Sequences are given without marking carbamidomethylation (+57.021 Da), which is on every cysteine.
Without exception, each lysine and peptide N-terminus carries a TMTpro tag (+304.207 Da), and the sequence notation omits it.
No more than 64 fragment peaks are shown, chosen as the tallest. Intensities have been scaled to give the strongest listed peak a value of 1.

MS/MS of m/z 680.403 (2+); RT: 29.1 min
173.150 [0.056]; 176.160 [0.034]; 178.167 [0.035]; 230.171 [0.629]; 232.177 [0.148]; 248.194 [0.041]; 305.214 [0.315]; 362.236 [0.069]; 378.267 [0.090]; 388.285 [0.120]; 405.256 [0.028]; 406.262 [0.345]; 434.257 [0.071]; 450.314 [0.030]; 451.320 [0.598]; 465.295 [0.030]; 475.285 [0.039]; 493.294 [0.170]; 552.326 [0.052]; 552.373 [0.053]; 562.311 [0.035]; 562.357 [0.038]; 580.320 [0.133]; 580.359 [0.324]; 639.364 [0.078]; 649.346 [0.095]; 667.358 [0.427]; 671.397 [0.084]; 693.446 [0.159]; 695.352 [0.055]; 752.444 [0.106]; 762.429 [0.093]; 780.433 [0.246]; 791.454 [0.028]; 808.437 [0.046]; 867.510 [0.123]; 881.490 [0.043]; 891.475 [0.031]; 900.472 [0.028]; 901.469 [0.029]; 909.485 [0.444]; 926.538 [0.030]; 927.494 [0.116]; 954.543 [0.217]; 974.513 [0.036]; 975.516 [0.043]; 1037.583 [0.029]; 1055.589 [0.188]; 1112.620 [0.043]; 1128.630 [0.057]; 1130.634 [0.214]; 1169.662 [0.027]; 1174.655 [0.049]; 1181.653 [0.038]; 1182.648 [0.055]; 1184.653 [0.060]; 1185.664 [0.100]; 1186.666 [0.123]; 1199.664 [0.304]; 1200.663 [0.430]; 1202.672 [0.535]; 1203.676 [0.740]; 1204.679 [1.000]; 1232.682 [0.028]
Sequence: TSSSIEK [high, 95%]
Mods: only the fixed ones; Backbone bonds with an ion: 6 of 6; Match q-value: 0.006; Stretches of unproven order: none
Peak labels: 451.320 is y1; 580.359 is y2; 693.446 is y3; 867.510 is y5; 434.257 is y5++; 954.543 is y6; 406.262 is b1; 493.294 is b2; 580.320 is b3; 667.358 is b4; 909.485 is b6; 562.357 is y2-H2O; 475.285 is b2-H2O; 562.311 is b3-H2O; 649.346 is b4-H2O; 762.429 is b5-H2O; 891.475 is b6-H2O; 378.267 is a1; 465.295 is a2; 552.326 is a3; 639.364 is a4; 881.490 is a6; 671.397 is parent-H2O++; 305.214 is cleaved tag

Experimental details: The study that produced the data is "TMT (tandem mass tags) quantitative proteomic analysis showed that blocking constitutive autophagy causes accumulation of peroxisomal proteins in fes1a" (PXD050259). The sample derives from Arabidopsis thaliana. Sample conditions: material: seedlings; medium: MS solid medium. Proteins were digested with trypsin. Note that the data were acquired on Q Exactive HF with HCD fragmentation.